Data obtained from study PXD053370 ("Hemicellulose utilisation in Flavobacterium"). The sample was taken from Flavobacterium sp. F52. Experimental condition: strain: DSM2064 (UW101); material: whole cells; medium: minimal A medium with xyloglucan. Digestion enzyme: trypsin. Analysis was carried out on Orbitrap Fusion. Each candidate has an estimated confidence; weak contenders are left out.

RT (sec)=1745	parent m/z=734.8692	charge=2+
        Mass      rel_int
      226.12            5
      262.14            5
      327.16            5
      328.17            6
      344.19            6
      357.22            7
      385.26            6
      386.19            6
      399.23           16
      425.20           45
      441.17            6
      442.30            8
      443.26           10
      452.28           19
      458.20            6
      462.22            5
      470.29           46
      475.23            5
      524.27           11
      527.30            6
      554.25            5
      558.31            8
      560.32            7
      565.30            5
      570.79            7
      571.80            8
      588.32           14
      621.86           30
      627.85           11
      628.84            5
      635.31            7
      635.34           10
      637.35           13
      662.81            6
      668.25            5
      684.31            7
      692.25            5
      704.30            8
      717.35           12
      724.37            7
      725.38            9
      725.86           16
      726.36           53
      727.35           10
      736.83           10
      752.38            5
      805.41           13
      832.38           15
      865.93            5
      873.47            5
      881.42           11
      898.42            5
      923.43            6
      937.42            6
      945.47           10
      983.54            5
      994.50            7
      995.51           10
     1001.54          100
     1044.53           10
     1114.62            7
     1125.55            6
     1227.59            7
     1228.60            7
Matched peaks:
y2 +DK 262.14
y3 +Y 425.20
y4 +V 524.27
y5 +I 637.35
y6 +D 752.38
y7 +E 881.42
y8 +I 994.50
y9 +M 1125.55
b3 +KNT 344.19
b4 +M 475.23
b5 +I 588.32
b6 +E 717.35
b7 +D 832.38
b8 +I 945.47
b9 +V 1044.53
b2-NH3 226.12
b4-NH3 458.20
a5 560.32
prec-H2O++ 725.86
prec-NH3++ 726.36
Possible identities: {"KNTMIEDIVYDK": 0.99}
Modifications: none
Molecular formula: C64H105N15O22S
Theoretical neutral mass: 1467.7279 Da
Precursor mass error: -2.8 ppm
Intensity explained: 35%
Bonds covered: 8 of 11
Observed mass: 1467.724 Da